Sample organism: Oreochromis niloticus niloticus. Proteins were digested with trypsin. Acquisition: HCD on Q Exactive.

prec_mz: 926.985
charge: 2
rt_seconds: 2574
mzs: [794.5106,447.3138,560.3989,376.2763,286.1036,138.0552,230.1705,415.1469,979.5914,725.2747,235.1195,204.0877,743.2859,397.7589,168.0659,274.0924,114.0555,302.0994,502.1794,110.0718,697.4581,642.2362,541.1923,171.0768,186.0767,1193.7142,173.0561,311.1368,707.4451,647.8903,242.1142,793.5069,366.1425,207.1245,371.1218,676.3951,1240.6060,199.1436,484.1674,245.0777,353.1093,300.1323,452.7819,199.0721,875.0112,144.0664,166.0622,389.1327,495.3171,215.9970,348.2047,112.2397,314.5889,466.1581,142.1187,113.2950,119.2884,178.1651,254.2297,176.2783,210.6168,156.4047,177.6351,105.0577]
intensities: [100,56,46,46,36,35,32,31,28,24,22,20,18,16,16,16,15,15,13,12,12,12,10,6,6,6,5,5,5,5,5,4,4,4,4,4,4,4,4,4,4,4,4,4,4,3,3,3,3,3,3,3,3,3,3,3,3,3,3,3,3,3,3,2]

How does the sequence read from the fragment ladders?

Precursor m/z 926.985 at 2+ works out to 1851.955 Da neutral mass.

y series (read from the C-terminus; start 19.018, water plus a proton):
y1 376.2763: +357.2585 = K(+229.16)
y2 447.3138: +71.0375 = A
y3 560.3989: +113.0851 = L/I
y4 697.4581: +137.0592 = H
y5 794.5106: +97.0525 = P
y7 979.5914: +185.0808 = a mass that would fit A + N, or G + Q
y9 1193.7142: +214.1228 = a mass that would fit L/I + T
Mass difference, last y ion to MH+: 659.25 = a gap that this step does not resolve

b series, N-terminal residue first, counted from a proton (1.007):
b1 114.0555: +113.0482 = A with the terminal +42.01
b2 171.0768: +57.0213 = G
b3 286.1036: +115.0268 = D
b4 415.1469: +129.0433 = E
b5 502.1794: +87.0325 = S

Given the precursor mass, the b ion at 502.1794 and the y ion at 1193.7142 break bonds that are 158.08 apart: a mass that would fit A + S, or G + T

From these steps alone: [Acetyl]-AGDES(158.08 Da)(214.1228 Da)(185.0808 Da)PHLAK[TMT6plex]. Read L as L or I.

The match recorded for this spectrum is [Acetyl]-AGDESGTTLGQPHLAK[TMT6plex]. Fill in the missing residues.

Gap 158.08 -> GT (158.069)
Gap 214.1228 -> TL (214.132)
Gap 185.0808 -> GQ (185.080)
The whole peptide comes to 1851.953 Da, against 1851.955 measured.

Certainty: 99%
Peak identities: y1 376.28, y2 447.31, y3 560.40, y4 697.46, y5 794.51, y7 979.59, y9 1193.71, y10(2+) 647.89, y11(2+) 676.40, b1 114.06, b2 171.08, b3 286.10, b4 415.15, b5 502.18, b5-H2O 484.17, b6-H2O 541.19, b7-H2O 642.24, b8-H2O 743.29, int GD 173.06, int PH-CO 207.12, int PH 235.12, int DE 245.08, int GDE 302.10, int PHL 348.20, int GDES 389.13, immonium H 110.07, cleaved tag 230.17